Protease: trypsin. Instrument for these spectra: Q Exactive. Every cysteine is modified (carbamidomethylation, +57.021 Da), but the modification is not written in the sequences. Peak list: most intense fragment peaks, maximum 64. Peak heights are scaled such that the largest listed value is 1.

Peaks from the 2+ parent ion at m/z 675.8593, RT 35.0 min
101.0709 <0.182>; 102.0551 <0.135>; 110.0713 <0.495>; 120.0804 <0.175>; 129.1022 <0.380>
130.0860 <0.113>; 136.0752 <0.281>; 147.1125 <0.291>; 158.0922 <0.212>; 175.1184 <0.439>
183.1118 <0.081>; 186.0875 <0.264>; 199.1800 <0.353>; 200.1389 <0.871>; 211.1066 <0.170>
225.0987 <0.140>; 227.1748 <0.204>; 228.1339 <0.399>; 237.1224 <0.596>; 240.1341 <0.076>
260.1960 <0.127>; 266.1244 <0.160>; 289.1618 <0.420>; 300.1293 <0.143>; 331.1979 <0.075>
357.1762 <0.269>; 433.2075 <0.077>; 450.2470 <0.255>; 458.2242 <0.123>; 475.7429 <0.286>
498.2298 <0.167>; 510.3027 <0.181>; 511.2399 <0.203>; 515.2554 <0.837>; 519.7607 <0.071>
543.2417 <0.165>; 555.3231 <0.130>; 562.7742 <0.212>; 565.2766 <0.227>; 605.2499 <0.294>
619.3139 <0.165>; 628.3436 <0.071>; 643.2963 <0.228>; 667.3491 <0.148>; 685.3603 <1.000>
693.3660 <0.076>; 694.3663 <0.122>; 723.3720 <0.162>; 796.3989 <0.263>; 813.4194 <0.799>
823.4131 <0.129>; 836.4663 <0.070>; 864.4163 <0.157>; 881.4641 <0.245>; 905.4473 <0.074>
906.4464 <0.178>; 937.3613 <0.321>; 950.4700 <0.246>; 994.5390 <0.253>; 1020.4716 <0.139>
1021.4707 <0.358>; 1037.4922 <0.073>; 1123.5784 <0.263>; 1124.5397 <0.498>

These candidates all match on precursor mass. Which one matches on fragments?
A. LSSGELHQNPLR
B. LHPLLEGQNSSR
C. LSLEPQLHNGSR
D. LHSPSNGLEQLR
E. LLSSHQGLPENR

E, peptide LLSSHQGLPENR.

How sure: very strong, 99%
Assignments: 101.0709 [immonium Q], 102.0551 [immonium E], 110.0713 [immonium H], 158.0922 [y1-NH3], 175.1184 [y1], 186.0875 [internal-QG], 199.1800 [a2], 225.0987 [internal-SH], 227.1748 [b2], 266.1244 [internal-HQ], 289.1618 [y2], 475.7429 [y8²⁺], 498.2298 [y4-NH3], 515.2554 [y4], 562.7742 [y10²⁺], 619.3139 [y11²⁺], 628.3436 [y5], 667.3491 [prec-NH3²⁺], 685.3603 [y6], 723.3720 [b7], 796.3989 [y7-NH3], 813.4194 [y7], 836.4663 [b8], 950.4700 [y8], 1124.5397 [y10]